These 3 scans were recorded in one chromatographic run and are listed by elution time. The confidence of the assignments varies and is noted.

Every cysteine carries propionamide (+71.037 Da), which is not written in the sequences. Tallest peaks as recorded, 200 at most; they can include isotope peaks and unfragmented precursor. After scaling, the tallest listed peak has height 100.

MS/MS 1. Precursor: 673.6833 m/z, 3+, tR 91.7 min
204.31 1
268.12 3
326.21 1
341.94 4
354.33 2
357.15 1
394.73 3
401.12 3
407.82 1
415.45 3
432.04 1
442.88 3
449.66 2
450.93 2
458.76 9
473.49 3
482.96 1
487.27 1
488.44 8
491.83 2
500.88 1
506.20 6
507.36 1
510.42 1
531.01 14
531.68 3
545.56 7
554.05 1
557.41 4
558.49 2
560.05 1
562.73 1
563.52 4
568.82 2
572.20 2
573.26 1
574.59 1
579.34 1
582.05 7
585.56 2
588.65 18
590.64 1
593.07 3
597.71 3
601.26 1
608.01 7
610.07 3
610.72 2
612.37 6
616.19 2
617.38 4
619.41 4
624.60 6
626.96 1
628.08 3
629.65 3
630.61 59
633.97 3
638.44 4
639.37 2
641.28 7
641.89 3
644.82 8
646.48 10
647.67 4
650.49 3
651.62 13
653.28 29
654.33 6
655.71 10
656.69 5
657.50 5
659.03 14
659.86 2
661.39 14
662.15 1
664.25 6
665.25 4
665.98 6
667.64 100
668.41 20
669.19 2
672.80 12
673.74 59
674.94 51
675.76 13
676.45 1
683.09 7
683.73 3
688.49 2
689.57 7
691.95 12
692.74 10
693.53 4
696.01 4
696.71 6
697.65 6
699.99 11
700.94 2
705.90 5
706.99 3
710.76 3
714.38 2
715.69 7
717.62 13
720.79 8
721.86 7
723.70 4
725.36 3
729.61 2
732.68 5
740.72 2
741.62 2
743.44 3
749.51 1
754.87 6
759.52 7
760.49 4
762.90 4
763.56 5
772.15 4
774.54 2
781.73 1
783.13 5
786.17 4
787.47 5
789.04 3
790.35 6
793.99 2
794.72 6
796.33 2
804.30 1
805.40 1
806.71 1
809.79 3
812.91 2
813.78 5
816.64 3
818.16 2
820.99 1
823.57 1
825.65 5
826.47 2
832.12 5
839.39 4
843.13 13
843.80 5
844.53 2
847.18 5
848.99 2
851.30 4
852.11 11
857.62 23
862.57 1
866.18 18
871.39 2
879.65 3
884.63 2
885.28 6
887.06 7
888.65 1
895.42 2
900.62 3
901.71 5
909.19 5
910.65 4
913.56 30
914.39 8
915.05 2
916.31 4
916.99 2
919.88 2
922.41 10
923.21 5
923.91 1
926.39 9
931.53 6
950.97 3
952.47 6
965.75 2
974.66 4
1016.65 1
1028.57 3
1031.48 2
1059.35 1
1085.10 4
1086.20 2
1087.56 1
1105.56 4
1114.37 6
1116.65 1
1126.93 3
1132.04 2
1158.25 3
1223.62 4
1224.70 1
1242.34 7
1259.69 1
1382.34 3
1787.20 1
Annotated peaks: y(6) 646.48, y(7) +L 759.52, y(8)^2 +R 458.76, y(10)^2 +ME 588.65, y(11)^2 +E 653.28, y(12)^2 +E 717.62, y(13)^3 +R 531.01, b(6) 714.38, b(7) +E 843.13, b(15)^2 866.18, b(16)^2 +L 922.41, b(16)-H2O^2 913.56, b(10)^2 or y(16)^3 630.61, precursor-H2O^3 667.64, y(6) 13C 647.67, y(7) 13C 760.49
Possible peptides:
1. EGIEREEMERLTLGSLR as its M+1 isotope (99%)
Monoisotopic mass: 2017.0262 Da
Bonds covered: 9 of 16
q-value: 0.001

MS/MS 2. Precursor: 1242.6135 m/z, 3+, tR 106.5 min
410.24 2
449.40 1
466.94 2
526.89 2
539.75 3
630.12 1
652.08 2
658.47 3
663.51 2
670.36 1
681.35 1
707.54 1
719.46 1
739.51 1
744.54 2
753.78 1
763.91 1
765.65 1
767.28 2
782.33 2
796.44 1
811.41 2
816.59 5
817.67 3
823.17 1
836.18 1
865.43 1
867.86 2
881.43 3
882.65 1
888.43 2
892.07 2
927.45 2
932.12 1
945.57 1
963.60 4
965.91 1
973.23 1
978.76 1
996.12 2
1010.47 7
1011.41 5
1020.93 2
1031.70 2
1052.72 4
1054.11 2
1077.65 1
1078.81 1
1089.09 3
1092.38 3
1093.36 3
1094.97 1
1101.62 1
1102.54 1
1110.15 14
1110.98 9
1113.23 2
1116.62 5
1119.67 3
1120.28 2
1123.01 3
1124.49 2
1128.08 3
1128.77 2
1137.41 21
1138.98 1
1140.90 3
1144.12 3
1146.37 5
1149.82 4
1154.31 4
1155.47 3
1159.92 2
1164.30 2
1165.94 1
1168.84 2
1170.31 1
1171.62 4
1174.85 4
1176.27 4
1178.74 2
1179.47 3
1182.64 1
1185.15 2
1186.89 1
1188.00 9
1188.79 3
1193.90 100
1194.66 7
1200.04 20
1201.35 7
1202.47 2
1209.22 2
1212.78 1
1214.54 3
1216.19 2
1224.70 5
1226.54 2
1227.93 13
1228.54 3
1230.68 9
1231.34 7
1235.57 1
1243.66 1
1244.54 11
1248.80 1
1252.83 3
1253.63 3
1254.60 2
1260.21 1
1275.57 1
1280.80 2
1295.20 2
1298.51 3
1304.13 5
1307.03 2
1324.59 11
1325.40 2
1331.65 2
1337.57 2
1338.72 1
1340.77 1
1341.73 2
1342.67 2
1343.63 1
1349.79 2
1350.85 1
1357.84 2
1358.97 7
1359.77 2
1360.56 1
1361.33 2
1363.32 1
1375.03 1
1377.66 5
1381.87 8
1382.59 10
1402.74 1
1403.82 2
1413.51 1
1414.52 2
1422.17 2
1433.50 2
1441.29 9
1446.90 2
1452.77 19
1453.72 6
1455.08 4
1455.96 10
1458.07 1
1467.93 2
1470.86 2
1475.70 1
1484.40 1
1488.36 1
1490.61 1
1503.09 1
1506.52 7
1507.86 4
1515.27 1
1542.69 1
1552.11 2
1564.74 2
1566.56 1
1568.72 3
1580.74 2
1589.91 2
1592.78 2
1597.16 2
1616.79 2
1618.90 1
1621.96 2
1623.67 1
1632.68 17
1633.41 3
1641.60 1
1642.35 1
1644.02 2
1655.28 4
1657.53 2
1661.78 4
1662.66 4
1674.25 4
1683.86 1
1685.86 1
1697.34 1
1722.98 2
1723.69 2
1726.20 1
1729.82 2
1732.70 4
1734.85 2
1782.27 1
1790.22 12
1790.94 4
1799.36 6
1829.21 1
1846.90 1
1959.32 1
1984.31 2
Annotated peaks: y(8) 963.60, y(9) +R 1119.67, y(11) +EE 1377.66, y(19)^2 1137.41, b(7) 881.43, b(8) +E 1010.47, b(9) +N 1124.49, b(10) +E 1253.63, b(11) +A 1324.59, b(12) +K 1452.77, b(17)^2 996.12, b(18)^2 +I 1052.72, b(19)^2 +D 1110.15, b(23)^2 1381.87, b(27)^2 1632.68, b(30)^2 +TVD 1790.22, b(30)^3 1193.90, y(21)-H2O^2 or y(21)-NH3^2 1227.93, b(8) 13C 1011.41, b(10) 13C 1254.60, b(11) 13C 1325.40, b(12) 13C 1453.72
Possible peptides:
1. TLYREFAENEAKPIAQEIDEEERFPQETVDK as its M+1 isotope (70%)
2. TLYREFAENEAKPIAQ(+0.98)EIDEEERFPQETVDK (25%)

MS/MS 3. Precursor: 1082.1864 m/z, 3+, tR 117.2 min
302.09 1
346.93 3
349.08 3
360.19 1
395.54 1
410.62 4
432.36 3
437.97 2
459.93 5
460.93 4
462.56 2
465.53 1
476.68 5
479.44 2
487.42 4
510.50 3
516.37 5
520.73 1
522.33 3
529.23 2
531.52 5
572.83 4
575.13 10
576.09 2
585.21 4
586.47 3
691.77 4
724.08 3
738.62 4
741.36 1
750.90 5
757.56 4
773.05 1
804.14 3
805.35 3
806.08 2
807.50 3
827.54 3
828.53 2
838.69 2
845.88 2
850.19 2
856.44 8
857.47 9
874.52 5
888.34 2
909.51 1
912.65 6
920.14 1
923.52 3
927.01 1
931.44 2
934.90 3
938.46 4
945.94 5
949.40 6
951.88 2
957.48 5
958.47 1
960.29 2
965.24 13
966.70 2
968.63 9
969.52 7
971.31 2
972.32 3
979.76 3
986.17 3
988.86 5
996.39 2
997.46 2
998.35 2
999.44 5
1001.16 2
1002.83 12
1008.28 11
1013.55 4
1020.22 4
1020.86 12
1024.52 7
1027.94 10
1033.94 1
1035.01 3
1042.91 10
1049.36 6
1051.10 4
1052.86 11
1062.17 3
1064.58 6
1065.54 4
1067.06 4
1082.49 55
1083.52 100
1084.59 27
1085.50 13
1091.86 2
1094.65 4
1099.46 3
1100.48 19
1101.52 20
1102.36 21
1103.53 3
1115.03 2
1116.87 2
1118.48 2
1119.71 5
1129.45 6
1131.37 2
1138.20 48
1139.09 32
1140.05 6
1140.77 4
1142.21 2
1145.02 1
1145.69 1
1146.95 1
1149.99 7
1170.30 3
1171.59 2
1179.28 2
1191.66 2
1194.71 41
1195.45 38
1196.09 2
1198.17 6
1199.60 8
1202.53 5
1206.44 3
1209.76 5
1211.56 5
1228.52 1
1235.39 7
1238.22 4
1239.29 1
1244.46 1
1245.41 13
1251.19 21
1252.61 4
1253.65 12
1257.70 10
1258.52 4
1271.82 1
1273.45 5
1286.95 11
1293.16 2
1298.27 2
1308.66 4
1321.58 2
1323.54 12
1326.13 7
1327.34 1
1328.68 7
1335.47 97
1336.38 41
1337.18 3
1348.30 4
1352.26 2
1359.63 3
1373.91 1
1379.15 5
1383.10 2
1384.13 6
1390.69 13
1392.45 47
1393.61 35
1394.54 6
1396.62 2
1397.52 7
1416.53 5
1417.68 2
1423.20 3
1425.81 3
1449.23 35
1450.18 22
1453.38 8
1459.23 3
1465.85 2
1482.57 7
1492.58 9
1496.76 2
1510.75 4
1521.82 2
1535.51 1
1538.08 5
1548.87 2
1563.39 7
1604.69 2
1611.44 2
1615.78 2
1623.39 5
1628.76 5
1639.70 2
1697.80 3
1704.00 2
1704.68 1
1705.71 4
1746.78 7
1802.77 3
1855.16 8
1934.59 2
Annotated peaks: y(8) 965.24, y(14) 1628.76, y(19)^2 1138.20, y(20)^2 +I 1194.71, y(21)^2 +I 1251.19, y(22)^2 +A 1286.95, y(23)^2 +P 1335.47, y(24)^2 +D 1392.45, y(25)^2 +I 1449.23, b(5) 575.13, b(8) +PAI 856.44, b(14) 1615.78, b(22)^2 1253.65, b(26)^2 1492.58, b(5) 13C 576.09
Possible peptides:
1. CGDIDPAIIPFLCDKGYTVDQVNTMMNK as its M+1 isotope (90%)
Monoisotopic mass: 3242.5120 Da
Bonds covered: 11 of 27
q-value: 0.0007

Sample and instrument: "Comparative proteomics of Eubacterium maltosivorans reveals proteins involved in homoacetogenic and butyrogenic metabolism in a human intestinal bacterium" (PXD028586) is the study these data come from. The sample was obtained from Eubacterium maltosivorans. Eubacterium maltosivorans, a human intestinal acetogen, was grown on lactate plus acetate, on H2/CO2, or on glucose to find proteins involved in lactate use and in the Wood-Ljungdahl pathway. Cell proteomes from each growth condition (three biological replicates each) were compared. Experimental condition: material: cells; time: late exponential phase. The proteins were cleaved with trypsin. Instrument: LTQ Orbitrap, CID. Fragment m/z values are accurate only to about 0.5.